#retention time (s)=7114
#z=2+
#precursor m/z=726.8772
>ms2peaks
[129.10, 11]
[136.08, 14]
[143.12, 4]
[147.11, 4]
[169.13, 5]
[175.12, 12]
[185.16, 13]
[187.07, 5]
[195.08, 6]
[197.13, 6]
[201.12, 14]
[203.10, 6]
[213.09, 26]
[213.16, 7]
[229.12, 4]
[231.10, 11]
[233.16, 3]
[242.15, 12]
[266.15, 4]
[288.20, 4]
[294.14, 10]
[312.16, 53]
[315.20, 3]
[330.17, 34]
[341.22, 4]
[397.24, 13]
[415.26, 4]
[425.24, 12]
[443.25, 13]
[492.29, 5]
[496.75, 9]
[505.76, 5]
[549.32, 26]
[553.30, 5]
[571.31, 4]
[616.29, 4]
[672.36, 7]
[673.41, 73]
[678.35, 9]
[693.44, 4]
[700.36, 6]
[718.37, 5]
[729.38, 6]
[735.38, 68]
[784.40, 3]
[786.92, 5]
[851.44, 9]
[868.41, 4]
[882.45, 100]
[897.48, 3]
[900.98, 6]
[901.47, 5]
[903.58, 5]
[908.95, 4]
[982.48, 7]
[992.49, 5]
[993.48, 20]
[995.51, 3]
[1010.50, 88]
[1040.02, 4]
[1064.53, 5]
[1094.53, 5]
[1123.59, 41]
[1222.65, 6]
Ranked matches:
  ETVIQFGEGGFLR | 0.99
Mods: none | Elemental formula: C66H101N17O20 | Calculated mass: 1451.7409 Da | Cleavages seen: 10 of 12 | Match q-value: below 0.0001 | Measured neutral mass: 1451.740 Da | Order not fixed by the main ion series: E1-T2, G10-F11
Fragment ions: y1 = 175.12, int. VI-CO = 185.16, int. GE = 187.07, int. TV = 201.12, a2 = 203.10, b2-H2O = 213.09, int. VI = 213.16, b2 = 231.10, int. IQ = 242.15, y2 = 288.20, b3-H2O = 312.16, b3 = 330.17, int. VIQ = 341.22, a4 = 415.26, b4-H2O = 425.24, b4 = 443.25, y4 = 492.29, y9-H2O++ = 496.75, y9++ = 505.76, y5 = 549.32, b5-H2O = 553.30, b5 = 571.31, y6 = 678.35, b6-H2O = 700.36, b6 = 718.37, y7 = 735.38, y8 = 882.45, y9-H2O = 992.49, y9-NH3 = 993.48, y9 = 1010.50, y10 = 1123.59, y11 = 1222.65

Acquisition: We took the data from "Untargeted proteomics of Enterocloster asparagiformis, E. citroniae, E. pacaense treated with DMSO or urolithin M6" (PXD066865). enzyme=trypsin. Spectrometer: Orbitrap Fusion.